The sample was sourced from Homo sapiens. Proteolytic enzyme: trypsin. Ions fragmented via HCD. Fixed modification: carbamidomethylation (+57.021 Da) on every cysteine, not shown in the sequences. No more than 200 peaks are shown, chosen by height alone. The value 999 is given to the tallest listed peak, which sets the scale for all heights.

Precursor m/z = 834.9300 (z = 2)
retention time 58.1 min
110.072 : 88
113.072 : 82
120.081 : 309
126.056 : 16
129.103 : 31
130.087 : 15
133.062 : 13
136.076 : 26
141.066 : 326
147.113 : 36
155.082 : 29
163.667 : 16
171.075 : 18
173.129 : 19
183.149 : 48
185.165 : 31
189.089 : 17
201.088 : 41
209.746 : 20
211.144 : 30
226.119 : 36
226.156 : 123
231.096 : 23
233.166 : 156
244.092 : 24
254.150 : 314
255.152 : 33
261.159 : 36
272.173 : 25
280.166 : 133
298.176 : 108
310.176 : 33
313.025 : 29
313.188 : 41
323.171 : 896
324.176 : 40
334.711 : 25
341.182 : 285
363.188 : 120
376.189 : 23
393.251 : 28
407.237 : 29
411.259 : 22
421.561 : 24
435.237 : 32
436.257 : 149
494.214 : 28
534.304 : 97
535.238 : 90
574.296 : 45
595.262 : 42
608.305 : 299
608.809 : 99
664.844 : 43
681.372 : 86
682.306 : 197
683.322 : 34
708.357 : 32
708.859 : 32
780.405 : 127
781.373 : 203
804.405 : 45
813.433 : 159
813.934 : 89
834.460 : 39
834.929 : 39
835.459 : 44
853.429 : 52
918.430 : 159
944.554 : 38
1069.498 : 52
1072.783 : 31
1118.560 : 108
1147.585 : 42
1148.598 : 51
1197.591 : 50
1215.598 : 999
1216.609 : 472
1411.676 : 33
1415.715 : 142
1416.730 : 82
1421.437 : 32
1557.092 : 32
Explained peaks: y(1) = 147.113 | y(3) = 363.188 | y(5) = 535.238 | y(6) = 682.306 | y(7) = 781.373 | y(8) = 918.430 | y(10) = 1118.560 | y(11) = 1215.598 | y(11)++ = 608.305 | y(12)++ = 664.844 | y(13) = 1415.715 | y(13)++ = 708.357 | b(1) = 141.066 | b(2) = 254.150 | b(3) = 341.182 | y(1)-H2O = 129.103 | y(1)-NH3 = 130.087 | y(11)-H2O = 1197.591 | b(3)-H2O = 323.171 | b(4)-H2O = 436.257 | a(1) = 113.072 | a(2) = 226.156 | a(3) = 313.188 | precursor++ = 834.929 | int LP-CO = 183.149 | int LP = 211.144 | int SLP-H2O = 280.166 | int SLP = 298.176 | int LSLP = 411.259 | int PSLH = 435.237 | int PSLHV = 534.304 | int PSLHVF = 681.372 | imm. H = 110.072 | imm. F = 120.081 | b(2) isotope = 255.152 | b(3)-H2O isotope = 324.176 | y(11)++ isotope = 608.809 | y(13)++ isotope = 708.859 | y(11) isotope = 1216.609 | y(13) isotope = 1416.730
Best hit: [Carbamyl]-PLSLPSLHVFGDTDK (firm, 99%)
Modified residues: carbamylation on the N-terminus; Molecular formula: C75H117N19O24; Explained intensity: 79%; Backbone bonds with an ion: 11 of 14; Protein: Esterase OVCA2 (OVCA2, Q8WZ82); Residues: 166-180